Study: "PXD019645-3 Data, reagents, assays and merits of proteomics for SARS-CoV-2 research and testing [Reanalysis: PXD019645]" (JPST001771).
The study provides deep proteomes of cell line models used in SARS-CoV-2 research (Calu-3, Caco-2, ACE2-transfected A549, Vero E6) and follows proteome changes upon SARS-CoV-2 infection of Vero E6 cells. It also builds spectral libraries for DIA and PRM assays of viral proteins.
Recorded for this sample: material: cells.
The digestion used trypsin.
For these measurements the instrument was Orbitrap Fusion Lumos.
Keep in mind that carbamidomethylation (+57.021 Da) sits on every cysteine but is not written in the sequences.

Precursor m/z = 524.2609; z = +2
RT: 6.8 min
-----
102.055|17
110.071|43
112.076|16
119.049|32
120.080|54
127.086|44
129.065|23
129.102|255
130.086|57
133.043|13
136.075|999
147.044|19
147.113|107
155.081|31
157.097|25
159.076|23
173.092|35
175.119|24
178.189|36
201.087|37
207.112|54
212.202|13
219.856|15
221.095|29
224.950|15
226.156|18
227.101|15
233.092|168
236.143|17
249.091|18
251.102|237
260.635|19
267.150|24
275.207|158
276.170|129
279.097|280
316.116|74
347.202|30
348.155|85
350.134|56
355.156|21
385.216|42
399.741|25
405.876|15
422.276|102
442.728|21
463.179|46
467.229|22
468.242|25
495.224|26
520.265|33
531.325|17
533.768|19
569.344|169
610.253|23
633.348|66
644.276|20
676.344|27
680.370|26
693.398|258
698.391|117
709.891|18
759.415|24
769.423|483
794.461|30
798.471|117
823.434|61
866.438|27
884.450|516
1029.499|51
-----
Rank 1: YDAEFFKK
Confidence: 99%
PTMs: none
Theoretical neutral mass: 1046.5073 Da
Neutral mass: 1046.507 Da
Fragment matches: 102.055 imm. E; 120.080 imm. F; 129.102 y1-H2O; 130.086 y1-NH3; 136.075 imm. Y; 147.113 y1; 173.092 int(AE-CO); 201.087 int(AE); 251.102 a2; 275.207 y2; 276.170 int(FK); 279.097 b2; 316.116 int(DAE); 348.155 int(AEF); 350.134 b3; 385.216 y6++; 422.276 y3; 442.728 y7++; 463.179 int(DAEF); 495.224 int(AEFF); 569.344 y4; 680.370 y5-H2O; 698.391 y5; 769.423 y6; 866.438 y7-H2O; 884.450 y7